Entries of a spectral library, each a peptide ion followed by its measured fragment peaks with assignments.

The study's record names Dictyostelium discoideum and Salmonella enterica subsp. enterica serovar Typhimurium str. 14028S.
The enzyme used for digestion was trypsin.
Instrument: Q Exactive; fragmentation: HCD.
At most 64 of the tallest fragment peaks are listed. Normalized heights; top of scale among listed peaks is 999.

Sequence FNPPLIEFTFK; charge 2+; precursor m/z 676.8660
110.508 13
120.072 12
120.081 436 imm(F)
126.054 26
129.102 77 y1-H2O
130.086 43 y1-NH3
147.112 96 y1
175.085 12
175.118 11
183.148 70 int(PL-CO)
195.112 24 int(PP)
199.179 11
211.144 66 int(PL)
217.096 160
234.123 52 a2
245.091 119 b2-NH3
262.117 213 b2
294.180 55 y2
308.196 51 int(PPL)
324.226 25 int(PLI)
342.144 24 b3-NH3
360.154 11
393.285 13
395.227 40 y3
421.281 65 int(PPLI)
453.269 26 int(PLIE)
497.782 272 y8²⁺
537.299 41 y9-H2O²⁺
542.296 59 y4
546.308 999 y9²⁺
546.375 14
550.320 57 int(PPLIE)
653.327 12 y5-H2O
669.394 12
671.335 87 y5
683.364 11
697.388 42 int(PPLIEF)
701.380 11 int(PLIEFT)
723.354 13
780.416 31
784.421 115 y6
798.440 64
897.502 99 y7
927.492 13
945.499 29
963.505 10
964.491 13
994.557 302 y8
1091.608 237 y9
Conf.: 0.99